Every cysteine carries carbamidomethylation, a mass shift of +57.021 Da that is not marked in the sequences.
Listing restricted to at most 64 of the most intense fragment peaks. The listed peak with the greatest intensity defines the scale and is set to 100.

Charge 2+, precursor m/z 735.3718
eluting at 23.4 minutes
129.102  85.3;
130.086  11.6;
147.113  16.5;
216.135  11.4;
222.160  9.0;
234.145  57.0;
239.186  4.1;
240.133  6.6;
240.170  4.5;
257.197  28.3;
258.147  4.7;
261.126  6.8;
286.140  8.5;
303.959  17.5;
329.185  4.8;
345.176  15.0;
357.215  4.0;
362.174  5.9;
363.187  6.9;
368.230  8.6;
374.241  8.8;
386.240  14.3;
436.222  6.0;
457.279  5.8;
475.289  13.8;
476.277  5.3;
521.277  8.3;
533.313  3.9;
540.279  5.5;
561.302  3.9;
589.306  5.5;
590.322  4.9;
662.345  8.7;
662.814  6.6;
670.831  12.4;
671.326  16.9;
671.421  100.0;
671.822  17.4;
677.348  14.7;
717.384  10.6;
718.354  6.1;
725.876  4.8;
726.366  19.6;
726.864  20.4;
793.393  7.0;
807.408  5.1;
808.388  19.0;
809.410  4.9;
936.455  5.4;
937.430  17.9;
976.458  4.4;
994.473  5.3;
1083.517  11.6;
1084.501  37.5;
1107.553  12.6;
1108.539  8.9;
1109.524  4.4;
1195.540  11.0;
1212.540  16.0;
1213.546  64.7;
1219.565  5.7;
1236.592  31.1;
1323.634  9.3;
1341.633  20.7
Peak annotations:
129.102: y1-H2O
1213.546: y10 M+1
234.145: y2
257.197: b2
726.864: p-NH3(2+) M+1
726.366: p-NH3(2+)
147.113: y1
1212.540: y10
345.176: y3-NH3
386.240: b3
475.289: y4
1107.553: b9
670.831: y11(2+)
130.086: y1-NH3
1083.517: y9
216.135: y2-H2O
1195.540: y10-NH3
1323.634: y11-NH3
662.345: b5
368.230: b3-H2O
793.393: b6
457.279: y4-H2O
936.455: y8
994.473: b8
807.408: y7
329.185: int LQS
725.876: p-H2O(2+)
240.170: b2-NH3
976.458: b8-H2O
239.186: b2-H2O
533.313: b4
Possible sequences:
1. KKEFEMSNLQSK as its M+1 isotope	0.90
Modifications: none
Elemental formula: C63H105N17O21S
Matched intensity: 53%
Backbone bonds with an ion: 10 of 11
Residues whose order the peaks leave open: S7-N8

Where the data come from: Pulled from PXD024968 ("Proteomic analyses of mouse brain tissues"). Organism(s): Mus musculus. The study examines brain proteome changes in a creatine transporter (Slc6a8) knockout mouse model of creatine transporter deficiency and the effect of intranasal dodecyl creatine ester treatment. Label-free proteomics was done on cortex, hippocampus, cerebellum, brain stem and muscle from wild-type, vehicle-treated knockout and treated knockout mice (8 per group). This run set holds vehicle-treated knockout and wild-type mice. Proteolytic enzyme: trypsin. Spectra from Q Exactive HF, fragmentation method HCD.